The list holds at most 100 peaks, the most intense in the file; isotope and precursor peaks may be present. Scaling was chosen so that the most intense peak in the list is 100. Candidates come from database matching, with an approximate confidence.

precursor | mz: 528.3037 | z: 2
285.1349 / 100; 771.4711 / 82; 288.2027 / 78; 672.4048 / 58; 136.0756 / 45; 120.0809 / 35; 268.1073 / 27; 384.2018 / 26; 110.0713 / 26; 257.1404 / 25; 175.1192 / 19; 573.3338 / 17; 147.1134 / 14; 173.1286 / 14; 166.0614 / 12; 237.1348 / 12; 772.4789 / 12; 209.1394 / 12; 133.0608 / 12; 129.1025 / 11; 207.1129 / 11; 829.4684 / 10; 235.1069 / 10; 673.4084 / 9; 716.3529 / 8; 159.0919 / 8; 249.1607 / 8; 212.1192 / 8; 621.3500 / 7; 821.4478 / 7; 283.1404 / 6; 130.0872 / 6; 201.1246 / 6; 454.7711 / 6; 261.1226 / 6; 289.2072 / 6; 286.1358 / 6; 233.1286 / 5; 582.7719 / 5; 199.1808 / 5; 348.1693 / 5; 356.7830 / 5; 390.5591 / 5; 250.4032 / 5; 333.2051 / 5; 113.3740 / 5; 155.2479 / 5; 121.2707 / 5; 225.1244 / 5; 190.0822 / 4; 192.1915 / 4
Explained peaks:
ion	m/z
y1	175.12
y2	288.20
y5	573.33
y6	672.40
y7	771.47
y8++	454.77
b2	285.13
b3	384.20
a2	257.14
internal HV-CO	209.14
internal HV	237.13
imm(H)	110.07
imm(F)	120.08
b2 iso1	286.14
y2 iso1	289.21
y6 iso1	673.41
y7 iso1	772.48
Possible identities:
  FHVVAVDLR [0.99]
Chemical formula: C49H78N14O12
Theoretical neutral mass: 1054.5924 Da
Mass error: +0.5 ppm
Share of listed intensity explained: 63%
Backbone bonds with an ion: 6 of 8
Organism: Homo sapiens
Residues whose order the peaks leave open: A5-D7

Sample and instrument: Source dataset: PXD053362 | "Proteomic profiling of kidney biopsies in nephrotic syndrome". The origin of the sample is Homo sapiens. Kidney biopsies from children and adults with idiopathic nephrotic syndrome, classified as minimal change disease or focal segmental glomerulosclerosis across three age groups, were laser-microdissected into glomeruli and tubulointerstitium and analysed by label-free proteomics. The aim was to find proteomic patterns related to histological pattern and age. Sample details: material: laser-microdissected kidney biopsy tissue (FFPE); clinical group: idiopathic nephrotic syndrome. Protease used: trypsin. The mass spectrometer used was Orbitrap Exploris 480, with HCD as the fragmentation method.